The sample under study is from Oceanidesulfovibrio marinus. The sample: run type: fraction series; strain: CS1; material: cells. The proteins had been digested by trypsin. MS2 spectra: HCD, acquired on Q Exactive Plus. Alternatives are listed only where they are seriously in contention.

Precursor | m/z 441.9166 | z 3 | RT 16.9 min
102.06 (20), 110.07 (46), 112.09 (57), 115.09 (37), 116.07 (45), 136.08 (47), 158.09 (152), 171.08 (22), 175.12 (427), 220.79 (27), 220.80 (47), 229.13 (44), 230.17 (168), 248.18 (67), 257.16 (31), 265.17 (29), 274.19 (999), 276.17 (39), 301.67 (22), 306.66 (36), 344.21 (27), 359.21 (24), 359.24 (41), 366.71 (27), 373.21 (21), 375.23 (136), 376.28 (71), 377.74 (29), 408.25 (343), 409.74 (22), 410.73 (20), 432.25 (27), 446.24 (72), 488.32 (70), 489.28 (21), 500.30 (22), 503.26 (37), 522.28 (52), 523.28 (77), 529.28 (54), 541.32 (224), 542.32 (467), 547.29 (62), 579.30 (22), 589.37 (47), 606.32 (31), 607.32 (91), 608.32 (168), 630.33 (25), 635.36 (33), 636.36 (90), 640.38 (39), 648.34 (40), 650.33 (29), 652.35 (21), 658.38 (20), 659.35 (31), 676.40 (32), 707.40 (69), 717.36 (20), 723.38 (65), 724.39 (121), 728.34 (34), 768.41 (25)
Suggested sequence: (tmt)-TDTTSTIVTR - 99%
Error: +2.7 ppm
Intensity explained: 26%
Protein: Glutamate--tRNA ligase (gltX, A0ABX6NET2)
Location: 2-11
Neutral mass: 1322.728 Da
Order not shown by the fragments: T1-D2
Labelled peaks: 112.09 (imm R-NH3); 158.09 (y1-NH3); 175.12 (y1); 230.17 (cleaved tag); 276.17 (y2); 375.23 (y3); 446.24 (b2); 488.32 (y4); 529.28 (b3-H2O); 547.29 (b3); 589.37 (y5); 630.33 (b4-H2O); 648.34 (b4); 676.40 (y6); 717.36 (b5-H2O)